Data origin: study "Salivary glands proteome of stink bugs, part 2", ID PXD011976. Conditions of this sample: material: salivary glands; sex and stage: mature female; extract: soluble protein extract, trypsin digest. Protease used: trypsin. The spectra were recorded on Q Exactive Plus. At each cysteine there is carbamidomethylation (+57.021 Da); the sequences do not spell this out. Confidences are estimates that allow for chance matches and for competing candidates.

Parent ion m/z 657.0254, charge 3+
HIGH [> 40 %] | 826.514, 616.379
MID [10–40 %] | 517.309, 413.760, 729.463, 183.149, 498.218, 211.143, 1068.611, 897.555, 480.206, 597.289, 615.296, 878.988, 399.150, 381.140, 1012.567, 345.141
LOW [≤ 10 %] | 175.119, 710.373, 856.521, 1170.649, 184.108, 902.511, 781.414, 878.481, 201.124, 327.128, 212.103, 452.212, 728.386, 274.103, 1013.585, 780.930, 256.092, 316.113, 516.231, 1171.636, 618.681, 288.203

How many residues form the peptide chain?
It contains 19 residues.

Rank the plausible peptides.
EGETVVLAGTDAPIVTQIR 0.99

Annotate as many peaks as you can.
- y1, 175.119
- internal PI-CO, 183.149
- internal TV, 201.124
- internal PI, 211.143
- internal GTD-H2O, 256.092
- internal GTD, 274.103
- y2, 288.203
- b3, 316.113
- internal AGTD, 345.141
- b4-H2O, 399.150
- y7^2+, 413.760
- b5-H2O, 498.218
- b5, 516.231
- y4, 517.309
- b6-H2O, 597.289
- b6, 615.296
- y5, 616.379
- b7-H2O, 710.373
- b7, 728.386
- y6, 729.463
- b8-H2O, 781.414
- y7, 826.514
- y8, 897.555
- y11, 1170.649